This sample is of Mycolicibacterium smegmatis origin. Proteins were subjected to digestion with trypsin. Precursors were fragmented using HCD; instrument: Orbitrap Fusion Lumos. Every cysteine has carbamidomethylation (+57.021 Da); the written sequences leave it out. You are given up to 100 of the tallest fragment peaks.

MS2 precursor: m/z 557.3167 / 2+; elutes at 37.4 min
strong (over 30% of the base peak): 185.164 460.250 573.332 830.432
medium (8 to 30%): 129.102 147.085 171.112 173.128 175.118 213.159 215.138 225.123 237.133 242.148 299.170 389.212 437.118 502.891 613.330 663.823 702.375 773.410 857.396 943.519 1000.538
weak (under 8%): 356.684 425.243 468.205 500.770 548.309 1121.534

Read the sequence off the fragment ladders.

The precursor has m/z 557.3167 and charge 2+, which gives a neutral mass of 1112.619 Da.

y ions: C-terminus first, starting mass water plus a proton (19.018):
y1 175.118: +156.100 = R
y3 389.212: +214.094 = a gap that fits D + V (order open)
y4 460.250: +71.038 = A
y5 573.332: +113.082 = L/I
y6 702.375: +129.043 = E
y7 773.410: +71.035 = A
y8 830.432: +57.022 = G
y9 943.519: +113.087 = L/I
y10 1000.538: +57.019 = G
What remains between the final y ion and the whole peptide (MH+)? 113.09 = L/I

What the steps support is LGLGAELA[214.094 Da]R; they leave the rest open. Leu and Ile weigh the same, so both are written L.

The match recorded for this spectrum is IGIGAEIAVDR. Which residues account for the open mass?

214.094: VD, 214.095 by calculation
Its calculated mass is 1112.619 Da, and the precursor gives 1112.619.

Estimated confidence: confident
What each peak is:
171.112: b2
175.118: y1
242.148: int IGA
299.170: int GIGA
389.212: y3
460.250: y4
500.770: y10++
548.309: precursor-H2O++
573.332: y5
702.375: y6
773.410: y7
830.432: y8
943.519: y9
1000.538: y10